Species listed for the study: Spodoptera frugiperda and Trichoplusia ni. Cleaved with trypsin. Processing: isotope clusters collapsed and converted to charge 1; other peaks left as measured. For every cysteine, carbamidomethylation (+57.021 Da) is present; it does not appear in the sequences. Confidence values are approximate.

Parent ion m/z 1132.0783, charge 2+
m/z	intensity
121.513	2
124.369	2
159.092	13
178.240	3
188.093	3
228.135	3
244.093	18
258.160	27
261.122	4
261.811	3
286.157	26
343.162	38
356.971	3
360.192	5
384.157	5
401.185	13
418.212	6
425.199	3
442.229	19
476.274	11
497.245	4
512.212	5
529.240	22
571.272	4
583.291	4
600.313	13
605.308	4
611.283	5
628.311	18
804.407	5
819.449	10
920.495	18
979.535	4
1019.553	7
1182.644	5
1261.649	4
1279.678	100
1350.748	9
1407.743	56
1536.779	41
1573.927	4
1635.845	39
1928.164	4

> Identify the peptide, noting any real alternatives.
WVDQVVEGAPYVTTLETLDK [0.99]

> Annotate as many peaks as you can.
{"476.274": "y4", "605.308": "y5", "819.449": "y7", "920.495": "y8", "1019.553": "y9", "1182.644": "y10", "1279.678": "y11", "1407.743": "y13", "1536.779": "y14", "1635.845": "y15", "286.157": "b2", "401.185": "b3", "529.240": "b4", "628.311": "b5", "583.291": "y10-NH3²⁺", "1261.649": "y11-H2O", "512.212": "b4-NH3", "611.283": "b5-NH3", "258.160": "a2", "600.313": "a5", "228.135": "internal-QV", "244.093": "internal-DQ", "261.122": "internal-PY", "343.162": "internal-VDQ", "360.192": "internal-PYV", "442.229": "internal-VDQV", "159.092": "immonium W"}

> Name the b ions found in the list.
b2, b3, b4 and b5.

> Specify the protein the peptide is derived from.
ethanolamine-phosphate cytidylyltransferase (LOC126910649, A0A2H1V870, Spodoptera frugiperda), residues 73 to 92; the same sequence is also encoded elsewhere (other genes: 1).

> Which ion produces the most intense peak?
The ion at m/z 1279.678 is y11, corresponding to the last 11 residues (PYVTTLETLDK), charge 1+.